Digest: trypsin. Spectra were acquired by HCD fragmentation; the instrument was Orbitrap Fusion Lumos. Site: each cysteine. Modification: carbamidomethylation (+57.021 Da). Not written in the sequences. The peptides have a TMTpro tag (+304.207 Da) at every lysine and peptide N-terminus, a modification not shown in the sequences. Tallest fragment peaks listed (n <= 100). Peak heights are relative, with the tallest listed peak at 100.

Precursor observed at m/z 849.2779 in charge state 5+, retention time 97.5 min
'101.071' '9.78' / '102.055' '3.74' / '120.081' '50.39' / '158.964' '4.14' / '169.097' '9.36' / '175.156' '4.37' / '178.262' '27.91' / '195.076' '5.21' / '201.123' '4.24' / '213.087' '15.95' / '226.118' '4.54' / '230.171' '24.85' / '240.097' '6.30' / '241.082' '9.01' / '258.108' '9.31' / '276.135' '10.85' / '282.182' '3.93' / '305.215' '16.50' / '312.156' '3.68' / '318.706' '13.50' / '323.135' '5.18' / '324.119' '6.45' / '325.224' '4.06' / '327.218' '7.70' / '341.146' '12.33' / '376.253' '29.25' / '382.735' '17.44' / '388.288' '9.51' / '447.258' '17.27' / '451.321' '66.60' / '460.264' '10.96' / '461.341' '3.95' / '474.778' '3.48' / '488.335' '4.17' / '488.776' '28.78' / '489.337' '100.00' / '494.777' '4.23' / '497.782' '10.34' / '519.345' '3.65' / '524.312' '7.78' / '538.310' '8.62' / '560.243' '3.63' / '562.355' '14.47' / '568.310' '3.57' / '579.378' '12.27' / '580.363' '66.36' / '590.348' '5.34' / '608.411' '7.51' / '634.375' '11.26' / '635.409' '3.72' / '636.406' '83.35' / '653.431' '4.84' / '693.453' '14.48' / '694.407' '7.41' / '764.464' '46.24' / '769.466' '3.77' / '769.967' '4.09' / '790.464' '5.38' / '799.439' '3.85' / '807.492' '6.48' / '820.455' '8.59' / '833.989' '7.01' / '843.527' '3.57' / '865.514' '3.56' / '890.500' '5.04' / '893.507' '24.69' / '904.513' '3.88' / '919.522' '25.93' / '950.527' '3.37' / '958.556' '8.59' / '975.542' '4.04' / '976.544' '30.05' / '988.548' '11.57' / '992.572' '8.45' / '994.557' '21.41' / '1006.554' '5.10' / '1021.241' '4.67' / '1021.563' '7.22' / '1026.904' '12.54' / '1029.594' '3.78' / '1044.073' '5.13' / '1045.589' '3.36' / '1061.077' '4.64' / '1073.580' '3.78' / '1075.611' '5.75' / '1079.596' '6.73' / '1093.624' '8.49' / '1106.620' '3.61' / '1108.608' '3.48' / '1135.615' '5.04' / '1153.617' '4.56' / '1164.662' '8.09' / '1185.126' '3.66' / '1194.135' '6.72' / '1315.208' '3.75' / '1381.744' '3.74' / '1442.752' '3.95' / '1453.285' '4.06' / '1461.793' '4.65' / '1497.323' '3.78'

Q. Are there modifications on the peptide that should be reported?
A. None.

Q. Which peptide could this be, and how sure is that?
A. ALFQETVAPAIEKDFKEGTFDANNLEK - 99%

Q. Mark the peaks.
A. y1 (451.321); y2 (580.363); y3 (693.453); y4 (807.492); y6 (992.572); y13++ (1061.077); y19+++ (1026.904); b1 (376.253); b2 (489.337); b3 (636.406); b4 (764.464); b5 (893.507); b6 (994.557); b7 (1093.624); b8 (1164.662); y2-H2O (562.355); y4-NH3 (790.464); y5-NH3 (904.513); y6-NH3 (975.542); b6-H2O (976.544); b7-H2O (1075.611); a2 (461.341); a3 (608.411); a5 (865.514); internal AP (169.097); internal TV (201.123); internal QE-H2O (240.097); internal QE (258.108); internal FQ (276.135); internal PAI (282.182); internal PAIEK (843.527); internal PAIEKD (958.556); immonium Q (101.071); immonium E (102.055); immonium F (120.081); whole tag (305.215)

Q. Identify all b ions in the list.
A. b1, b2, b3, b4, b5, b6, b7 and b8.